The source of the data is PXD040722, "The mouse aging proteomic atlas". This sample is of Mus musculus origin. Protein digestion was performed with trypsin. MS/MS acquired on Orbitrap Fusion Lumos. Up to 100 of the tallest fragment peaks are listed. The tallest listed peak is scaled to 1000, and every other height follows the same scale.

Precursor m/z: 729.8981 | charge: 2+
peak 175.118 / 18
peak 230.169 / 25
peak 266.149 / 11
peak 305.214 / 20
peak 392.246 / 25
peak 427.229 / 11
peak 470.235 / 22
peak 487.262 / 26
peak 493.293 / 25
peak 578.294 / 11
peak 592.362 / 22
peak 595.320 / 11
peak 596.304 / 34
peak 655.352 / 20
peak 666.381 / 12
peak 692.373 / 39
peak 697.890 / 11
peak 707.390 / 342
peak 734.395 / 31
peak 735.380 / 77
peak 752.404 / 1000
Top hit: (+304.21)-STVDPPAPSAGR (prob. 99%)
Molecular formula: C56[13C]7H104N16[15N]2O21 | Monoisotopic mass: 1457.7799 Da | Mass error: +1.2 ppm | Share of listed intensity explained: 91% | Backbone bonds with an ion: 7 of 11 | From protein: T-complex protein 1 subunit eta (Cct7, P80313) | Protein's organism: Mus musculus | Measured neutral mass: 1457.782 Da | Order not fixed by the main ion series: P6-A7, P8-G11
Peak labels: {"175.118": "y_1", "266.149": "internal PPA", "305.214": "cleaved tag", "392.246": "b_1", "470.235": "y_5-NH3", "487.262": "y_5", "493.293": "b_2", "592.362": "b_3", "655.352": "y_7", "707.390": "b_4", "734.395": "y_8-H2O", "735.380": "y_8-NH3", "752.404": "y_8"}